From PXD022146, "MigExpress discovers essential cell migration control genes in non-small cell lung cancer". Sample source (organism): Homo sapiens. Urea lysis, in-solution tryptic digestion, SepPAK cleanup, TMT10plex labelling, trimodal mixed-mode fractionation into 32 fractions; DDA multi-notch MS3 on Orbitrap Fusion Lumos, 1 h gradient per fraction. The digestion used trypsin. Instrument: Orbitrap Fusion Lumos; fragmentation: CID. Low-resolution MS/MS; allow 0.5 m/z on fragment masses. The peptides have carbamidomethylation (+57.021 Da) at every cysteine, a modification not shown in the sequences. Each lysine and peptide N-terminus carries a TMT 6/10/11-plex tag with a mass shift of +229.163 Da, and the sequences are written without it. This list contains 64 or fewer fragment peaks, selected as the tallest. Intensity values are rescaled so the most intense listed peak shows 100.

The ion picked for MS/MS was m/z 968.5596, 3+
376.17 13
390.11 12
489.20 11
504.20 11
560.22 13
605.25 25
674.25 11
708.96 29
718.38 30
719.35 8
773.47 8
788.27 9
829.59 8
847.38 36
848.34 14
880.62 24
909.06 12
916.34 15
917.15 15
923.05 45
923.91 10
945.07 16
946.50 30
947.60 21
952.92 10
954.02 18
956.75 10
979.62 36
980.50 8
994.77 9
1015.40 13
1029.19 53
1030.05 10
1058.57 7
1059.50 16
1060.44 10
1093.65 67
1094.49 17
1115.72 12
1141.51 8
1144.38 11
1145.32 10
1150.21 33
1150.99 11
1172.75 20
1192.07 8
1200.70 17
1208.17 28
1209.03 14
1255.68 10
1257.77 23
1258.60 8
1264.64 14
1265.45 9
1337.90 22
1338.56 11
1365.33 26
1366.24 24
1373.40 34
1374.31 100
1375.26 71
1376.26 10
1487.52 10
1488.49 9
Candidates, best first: {"CVANNQVETLEKLVELTQK": "firm"}
PTMs: only the fixed ones; Elemental formula: C118[13C]12H222N29[15N]3O39S; Matched intensity: 62%; Bonds covered: 17 of 18; Organism: Homo sapiens; Precursor neutral mass: 2902.657 Da; Order not shown by the fragments: T9-L10
Ions assigned: {"1093.65": "b15^2", "1029.19": "b14^2", "923.05": "b12^2", "979.62": "b13^2", "847.38": "y5", "1150.21": "b16^2", "946.50": "y6", "718.38": "y4", "708.96": "y8^2", "1208.17": "y17^2", "605.25": "y3", "880.62": "y11^2", "1257.77": "y18^2", "947.60": "y6 isotope", "1172.75": "y16^2", "1200.70": "b17^2", "1059.50": "y7", "945.07": "y12^2", "916.34": "b6", "1264.64": "b18^2", "848.34": "y5 isotope", "376.17": "y1", "560.22": "b3", "1015.40": "b7", "390.11": "b1", "1115.72": "y15^2", "489.20": "b2", "504.20": "y2", "1144.38": "b8", "674.25": "b4", "1487.52": "b11", "1145.32": "b8 isotope", "1060.44": "y7 isotope", "1255.68": "b18-H2O^2", "994.77": "y13^2", "788.27": "b5", "1488.49": "b11 isotope", "773.47": "y9^2", "719.35": "y4 isotope", "1058.57": "y14^2"}